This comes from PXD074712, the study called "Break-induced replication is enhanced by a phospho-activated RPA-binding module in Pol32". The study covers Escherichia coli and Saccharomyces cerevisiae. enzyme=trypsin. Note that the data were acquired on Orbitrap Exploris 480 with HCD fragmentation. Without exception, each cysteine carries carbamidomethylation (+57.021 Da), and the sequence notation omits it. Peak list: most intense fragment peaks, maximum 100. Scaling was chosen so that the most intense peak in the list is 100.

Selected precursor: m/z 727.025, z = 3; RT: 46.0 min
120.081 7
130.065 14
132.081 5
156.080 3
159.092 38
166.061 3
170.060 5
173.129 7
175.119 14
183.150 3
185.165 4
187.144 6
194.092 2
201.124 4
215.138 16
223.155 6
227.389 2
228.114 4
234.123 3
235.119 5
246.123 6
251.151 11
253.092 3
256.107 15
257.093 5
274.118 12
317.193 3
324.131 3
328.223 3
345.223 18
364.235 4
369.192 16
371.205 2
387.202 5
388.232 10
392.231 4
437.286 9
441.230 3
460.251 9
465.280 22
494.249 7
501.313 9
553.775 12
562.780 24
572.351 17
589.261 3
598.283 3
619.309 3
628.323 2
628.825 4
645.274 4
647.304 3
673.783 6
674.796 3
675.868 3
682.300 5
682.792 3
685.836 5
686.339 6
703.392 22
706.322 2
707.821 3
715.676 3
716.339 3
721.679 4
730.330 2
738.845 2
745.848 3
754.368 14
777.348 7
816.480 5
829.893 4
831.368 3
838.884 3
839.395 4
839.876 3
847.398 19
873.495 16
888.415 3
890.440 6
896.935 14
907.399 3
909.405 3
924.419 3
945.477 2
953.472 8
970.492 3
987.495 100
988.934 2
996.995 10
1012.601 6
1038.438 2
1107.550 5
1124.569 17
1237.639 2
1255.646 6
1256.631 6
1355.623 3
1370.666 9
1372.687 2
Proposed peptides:
1. WSLVGEHN[Deamidated]MHNGLMAIAAAR - 0.98
PTMs: deamidation on N8; Share of listed intensity explained: 44%; Bonds covered: 15 of 19; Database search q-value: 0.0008; Protein: UDP-N-acetylmuramate--L-alanyl-gamma-D-glutamyl-meso-2,6-diaminoheptandioate ligase (mpl, P37773); Residues: 273-292; Taxon: Escherichia coli; Stretches of unproven order: G5-E6, M9-N11
Fragment ions: 159.09 -> W immonium | 703.39 -> y7+ | 847.40 -> y16++ | 572.35 -> y6+ | 369.19 -> b3-H2O+ | 873.50 -> y9+ | 256.11 -> b2-H2O+ | 754.37 -> y14++ | 175.12 -> y1+ | 896.94 -> y17++ | 274.12 -> b2+ | 997.00 -> y19++ | 388.23 -> y4+ | 1370.67 -> y13+ | 501.31 -> y5+ | 953.47 -> y18++ | 173.13 -> int SL-CO | 673.78 -> b12-NH3++ | 1255.65 -> y12+ | 686.34 -> y13++ isotope | 246.12 -> a2+ | 816.48 -> y8+ | 682.30 -> b12++ | 387.20 -> b3+ | 685.84 -> y13++ | 645.27 -> b11-NH3++ | 201.12 -> int SL | 907.40 -> b8-NH3+ | 888.42 -> y17-NH3++ | 838.88 -> y16-NH3++ | 745.85 -> y14-NH3++ | 839.88 -> b15++ | 253.09 -> int HN[Deamidated] | 324.13 -> int GEH | 924.42 -> b8+ | 317.19 -> y3+ | 831.37 -> b15-NH3++ | 1038.44 -> b9-NH3+ | 738.85 -> b13++ | 371.21 -> y4-NH3+ | 730.33 -> b13-NH3++ | 628.32 -> y12++